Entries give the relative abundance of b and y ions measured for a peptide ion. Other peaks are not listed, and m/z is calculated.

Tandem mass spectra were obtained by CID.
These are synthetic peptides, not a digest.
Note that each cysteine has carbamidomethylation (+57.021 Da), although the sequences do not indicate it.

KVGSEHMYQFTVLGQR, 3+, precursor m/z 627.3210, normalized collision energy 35
228.171 3 b2
251.137 3 b5²⁺
285.192 2 b3
303.178 5 y2
319.666 5 b6²⁺
337.203 2 y6²⁺
360.199 55 y3
372.224 4 b4
385.187 9 b7²⁺
410.737 10 y7²⁺
466.718 30 b8²⁺
473.283 88 y4
474.767 19 y8²⁺
501.267 6 b5
530.748 73 b9²⁺
556.298 10 y9²⁺
572.352 49 y5
604.282 89 b10²⁺
621.819 5 y10²⁺
638.326 18 b6
654.806 49 b11²⁺
673.399 67 y6
690.348 17 y11²⁺
704.340 68 b12²⁺
754.869 5 y12²⁺
760.882 34 b13²⁺
769.366 22 b7
789.393 11 b14²⁺
798.385 6 y13²⁺
820.468 67 y7
826.896 57 y14²⁺
853.422 12 b15²⁺
876.430 100 y15²⁺
932.429 15 b8
948.526 24 y8
1060.488 5 b9
1111.589 9 y9
1207.556 3 b10
1242.630 2 y10

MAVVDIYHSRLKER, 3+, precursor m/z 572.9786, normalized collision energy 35
175.119 5 y1
203.085 8 b2
302.153 11 b3
394.741 3 y6²⁺
401.222 2 b4
463.270 3 y7²⁺
516.249 2 b5
544.802 5 y8²⁺
545.341 8 y4
601.344 20 y9²⁺
658.857 52 y10²⁺
708.391 82 y11²⁺
757.926 100 y12²⁺
771.909 3 b13²⁺
793.444 52 y13²⁺

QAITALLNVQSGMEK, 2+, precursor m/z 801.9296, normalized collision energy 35
276.155 3 y2
313.187 11 b3
407.196 4 y3
414.235 4 b4
464.217 15 y4
485.272 11 b5
503.255 6 y9²⁺
551.249 35 y5
559.797 3 y10²⁺
595.316 1 y11²⁺
598.356 15 b6
645.840 8 y12²⁺
679.308 43 y6
702.382 10 y13²⁺
711.440 22 b7
737.900 69 y14²⁺
778.376 31 y7
825.483 6 b8
892.419 100 y8
924.551 15 b9
1005.503 67 y9
1052.610 15 b10
1118.587 49 y10
1139.642 10 b11
1189.625 25 y11
1196.663 4 b12
1290.672 36 y12
1327.704 7 b13
1403.756 6 y13
1456.746 11 b14
1474.793 1 y14

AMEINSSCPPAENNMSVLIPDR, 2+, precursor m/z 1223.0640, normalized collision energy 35
387.199 55 y3
500.283 15 y4
613.367 20 y5
646.286 2 b6
712.435 5 y6
733.319 2 b7
776.893 2 y14²⁺
799.467 10 y7
856.908 5 y15²⁺
893.349 15 b8
930.508 4 y8
943.940 2 y17²⁺
990.402 1 b9
1000.962 3 y18²⁺
1044.551 6 y9
1057.504 3 y19²⁺
1122.025 3 y20²⁺
1158.492 17 b11
1187.545 4 y21²⁺
1287.534 12 b12
1358.673 2 y12
1401.577 2 b13
1455.726 6 y13
1515.620 2 b14
1552.779 100 y14
1646.661 5 b15
1712.809 11 y15
1733.693 2 b16
1799.841 5 y16
1832.761 8 b17
1886.874 3 y17
1945.845 11 b18

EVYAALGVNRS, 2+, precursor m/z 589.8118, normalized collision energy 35
229.118 2 b2
262.151 1 y2
376.194 14 y3
392.182 2 b3
463.219 3 b4
475.262 13 y4
525.291 2 y10²⁺
532.284 41 y5
534.256 10 b5
537.291 100 b10²⁺
645.368 16 y6
647.340 17 b6
704.361 6 b7
716.405 9 y7
787.442 6 y8
803.430 8 b8
917.473 1 b9
950.505 5 y9

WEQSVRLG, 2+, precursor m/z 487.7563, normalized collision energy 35
189.123 7 y2
316.129 44 b2
330.195 3 y6²⁺
345.224 23 y3
393.698 7 b6²⁺
394.717 3 y7²⁺
444.293 28 y4
450.240 12 b7²⁺
531.220 43 b4
630.288 5 b5
659.383 100 y6
786.389 10 b6
788.426 10 y7

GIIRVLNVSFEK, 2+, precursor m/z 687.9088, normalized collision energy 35
276.155 12 y2
284.197 1 b3
383.750 2 b7²⁺
418.729 2 y7²⁺
423.224 26 y3
433.285 3 b8²⁺
440.298 14 b4
468.263 7 y8²⁺
476.801 5 b9²⁺
510.256 56 y4
539.366 10 b5
546.314 2 y9²⁺
550.335 1 b10²⁺
602.856 5 y10²⁺
609.324 16 y5
614.856 2 b11²⁺
652.450 41 b6
659.398 21 y11²⁺
723.367 25 y6
766.493 33 b7
836.451 16 y7
865.562 79 b8
935.520 27 y8
952.594 59 b9
1091.621 3 y9
1099.662 75 b10
1204.705 2 y10
1228.705 100 b11

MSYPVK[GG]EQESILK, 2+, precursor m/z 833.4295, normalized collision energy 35
260.197 1 y2
382.143 1 b3
460.313 5 y4
544.801 3 y8²⁺
578.264 1 b5
589.356 2 y5
594.335 2 y9²⁺
642.862 100 y10²⁺
717.414 5 y6
724.393 58 y11²⁺
767.909 7 y12²⁺
820.402 3 b6
846.457 10 y7
949.445 2 b7
1088.595 11 y8
1187.663 2 y9
1206.546 2 b9
1284.716 19 y10
1406.662 2 b11
1519.746 2 b12

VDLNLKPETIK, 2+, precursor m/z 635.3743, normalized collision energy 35
215.103 1 b2
260.197 2 y2
328.187 3 b3
361.245 6 y3
414.763 1 y7²⁺
442.230 7 b4
471.785 11 y8²⁺
528.327 100 y9²⁺
555.314 11 b5
585.840 15 y10²⁺
587.340 44 y5
683.409 2 b6
715.435 28 y6
828.519 14 y7
909.504 7 b8
942.562 10 y8
1010.552 5 b9
1055.646 2 y9
1123.636 9 b10